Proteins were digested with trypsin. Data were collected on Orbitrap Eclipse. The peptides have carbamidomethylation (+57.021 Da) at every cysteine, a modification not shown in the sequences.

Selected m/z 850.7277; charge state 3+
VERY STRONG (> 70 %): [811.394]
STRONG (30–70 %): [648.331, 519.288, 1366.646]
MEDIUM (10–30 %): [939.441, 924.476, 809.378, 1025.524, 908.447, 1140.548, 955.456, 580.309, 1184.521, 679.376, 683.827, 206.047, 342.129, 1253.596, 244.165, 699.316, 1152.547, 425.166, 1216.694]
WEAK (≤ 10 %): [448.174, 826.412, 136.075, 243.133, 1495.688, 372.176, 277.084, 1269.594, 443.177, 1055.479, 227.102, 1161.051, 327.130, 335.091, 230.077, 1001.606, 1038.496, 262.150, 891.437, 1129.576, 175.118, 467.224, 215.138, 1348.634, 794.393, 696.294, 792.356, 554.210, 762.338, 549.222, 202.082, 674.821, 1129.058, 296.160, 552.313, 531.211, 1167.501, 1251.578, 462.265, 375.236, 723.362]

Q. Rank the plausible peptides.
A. NDPPTGNIVM[+15.9949]EPEDTLYEGSISR [0.99]

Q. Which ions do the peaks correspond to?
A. {"136.075": "Imm-Y", "175.118": "y1", "202.082": "a2", "215.138": "internal-TL", "227.102": "internal-EP", "230.077": "b2", "262.150": "y2", "277.084": "internal-M[+15.9949]E", "296.160": "internal-PPT", "327.130": "b3", "342.129": "internal-PED", "375.236": "y3", "443.177": "internal-PEDT", "462.265": "y4", "467.224": "internal-PPTGN", "519.288": "y5", "580.309": "internal-PPTGNI", "648.331": "y6", "674.821": "y12-H2O++", "683.827": "y12++", "696.294": "b7", "792.356": "b8-NH3", "809.378": "b8", "811.394": "y7", "908.447": "b9", "924.476": "y8", "1025.524": "y9", "1055.479": "b10", "1129.058": "y21-CH4SO++", "1140.548": "y10", "1152.547": "y21-NH3++", "1161.051": "y21++", "1167.501": "b11-NH3", "1184.521": "b11", "1251.578": "y11-H2O", "1269.594": "y11", "1348.634": "y12-H2O", "1366.646": "y12", "1495.688": "y13"}

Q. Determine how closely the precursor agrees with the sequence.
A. The theoretical m/z is 850.7270, which gives an error of +0.8 ppm.

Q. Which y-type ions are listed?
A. y1, y2, y3, y4, y5, y6, y7, y8, y9, y10, y11, y12, y13 and y21.

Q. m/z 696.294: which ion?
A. You are looking at b7 at m/z 696.294, which corresponds to the first 7 residues (NDPPTGN), charge 1+.